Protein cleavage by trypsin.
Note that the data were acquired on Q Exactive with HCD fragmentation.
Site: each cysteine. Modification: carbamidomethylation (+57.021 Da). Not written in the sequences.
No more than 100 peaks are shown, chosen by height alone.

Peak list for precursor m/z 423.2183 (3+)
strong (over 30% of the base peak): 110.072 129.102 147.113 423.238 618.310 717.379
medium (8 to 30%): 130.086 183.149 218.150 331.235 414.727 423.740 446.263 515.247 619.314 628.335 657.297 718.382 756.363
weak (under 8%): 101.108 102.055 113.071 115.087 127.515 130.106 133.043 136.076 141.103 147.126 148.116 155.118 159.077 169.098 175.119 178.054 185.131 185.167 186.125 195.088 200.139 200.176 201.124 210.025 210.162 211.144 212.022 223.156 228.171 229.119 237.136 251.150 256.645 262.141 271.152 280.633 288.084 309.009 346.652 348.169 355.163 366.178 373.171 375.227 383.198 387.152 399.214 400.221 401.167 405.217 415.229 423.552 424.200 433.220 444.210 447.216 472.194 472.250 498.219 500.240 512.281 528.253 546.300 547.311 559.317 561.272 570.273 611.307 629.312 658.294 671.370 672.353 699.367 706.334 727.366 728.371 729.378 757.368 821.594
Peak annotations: 147.113 = y1 +K | 262.141 = y2 +D | 375.227 = y3 +I | 512.281 = y4 +H | 256.645 = y4 2+ | 271.152 = b3 +GGR | 399.214 = b4 +Q | 528.253 = b5 +E | 657.297 = b6 +E | 756.363 = b7 +V | 447.216 = b8 2+ +H | 561.272 = b10 2+ +ID | 129.102 = y1-H2O | 130.086 = y1-NH3 | 728.371 = a7 | 348.169 = int(EVH-H2O) | 366.178 = int(EVH) | 387.152 = int(QEE) | 101.108 = K immonium | 102.055 = E immonium | 110.072 = H immonium | 130.106 = y1-H2O isotope | 148.116 = y1 isotope | 729.378 = a7 isotope | 757.368 = b7 isotope
First choice: GGRQEEVHIDK (firm, 99%)
Modifications: none
Molecular formula: C52H86N18O19
Calculated mass: 1266.6317 Da
Matched intensity: 36%
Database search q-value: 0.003
Another precursor seems to contribute: KVGDDIAK [z=2] - 218.150 = y2 | 228.171 = b2 | 331.235 = y3 | 400.221 = b4 | 446.263 = y4 | 515.247 = b5 | 618.310 = y6 | 628.335 = b6 | 699.367 = b7 | 717.379 = y7